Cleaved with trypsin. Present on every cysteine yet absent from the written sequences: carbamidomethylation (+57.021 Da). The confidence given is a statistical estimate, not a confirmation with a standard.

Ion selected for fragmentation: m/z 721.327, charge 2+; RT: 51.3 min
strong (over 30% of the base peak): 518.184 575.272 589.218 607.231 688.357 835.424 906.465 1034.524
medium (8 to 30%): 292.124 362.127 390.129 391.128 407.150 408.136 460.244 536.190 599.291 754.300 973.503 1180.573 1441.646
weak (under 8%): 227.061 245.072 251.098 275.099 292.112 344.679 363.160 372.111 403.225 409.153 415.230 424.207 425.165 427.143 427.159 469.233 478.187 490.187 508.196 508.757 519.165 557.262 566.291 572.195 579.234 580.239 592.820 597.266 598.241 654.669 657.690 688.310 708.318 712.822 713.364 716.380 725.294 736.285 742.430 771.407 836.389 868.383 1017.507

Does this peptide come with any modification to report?
No, none.

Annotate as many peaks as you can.
ion	m/z
y6	688.357
y7	835.424
y8	906.465
y5	575.272
y9	1034.524
b5-18	589.218
b4-18	518.184
b5	607.231
b4	536.190
y4	460.244
int. YQ	292.124
b6	754.300
prec	1441.646
y10^2	599.291
int. DYQ	407.150
b3-18	390.129
b3	408.136
y10-17	1180.573
b2	245.072
y9-18^2	508.757
b2-18	227.061
prec-17^2	712.822
int. DYQA	478.187
y3	403.225
b4-17	519.165
y5-18	557.262
a4	508.196
a5	579.234
y9-17	1017.507
y6^2	344.679
b6-18	736.285
int. YQA	363.160

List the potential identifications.
* EDYQAFLDGEVR - almost certain, 99%

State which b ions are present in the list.
b2, b3, b4, b5 and b6.

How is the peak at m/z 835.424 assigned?
m/z: 835.424 | Ion: y7 | Description: the last 7 residues (FLDGEVR), charge 1+

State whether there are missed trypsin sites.
None present.

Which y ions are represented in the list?
y3, y4, y5, y6, y7, y8, y9 and y10.